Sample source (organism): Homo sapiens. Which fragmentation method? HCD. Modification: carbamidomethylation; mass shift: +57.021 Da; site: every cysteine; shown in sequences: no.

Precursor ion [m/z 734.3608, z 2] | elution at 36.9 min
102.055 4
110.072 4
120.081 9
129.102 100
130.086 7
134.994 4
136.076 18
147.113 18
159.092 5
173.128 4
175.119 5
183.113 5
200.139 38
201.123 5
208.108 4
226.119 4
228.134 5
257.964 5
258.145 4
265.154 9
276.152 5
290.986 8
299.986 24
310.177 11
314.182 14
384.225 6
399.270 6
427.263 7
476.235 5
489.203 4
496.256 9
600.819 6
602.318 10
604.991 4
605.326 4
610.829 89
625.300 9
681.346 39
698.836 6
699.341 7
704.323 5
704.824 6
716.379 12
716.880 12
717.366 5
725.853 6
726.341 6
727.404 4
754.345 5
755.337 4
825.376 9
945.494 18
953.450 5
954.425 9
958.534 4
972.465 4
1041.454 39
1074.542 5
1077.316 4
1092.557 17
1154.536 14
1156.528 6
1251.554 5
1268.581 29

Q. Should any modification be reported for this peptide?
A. No modifications to list.

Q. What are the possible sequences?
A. AKNISEAEEWYK
Confidence: 0.99

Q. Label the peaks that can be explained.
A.
immonium E 102.055
y1-H2O 129.102
y1-NH3 130.086
immonium Y 136.076
y1 147.113
immonium W 159.092
b2-NH3 183.113
b2 200.139
y2 310.177
b3 314.182
a4 399.270
b4 427.263
y3 496.256
y4 625.300
y11 2+ 698.836
y11 2+ M+1 699.341
precursor-NH3 2+ 725.853
y5 754.345
y6 825.376
y7 954.425
b9 972.465
y8 1041.454
y9 1154.536
y10-NH3 1251.554
y10 1268.581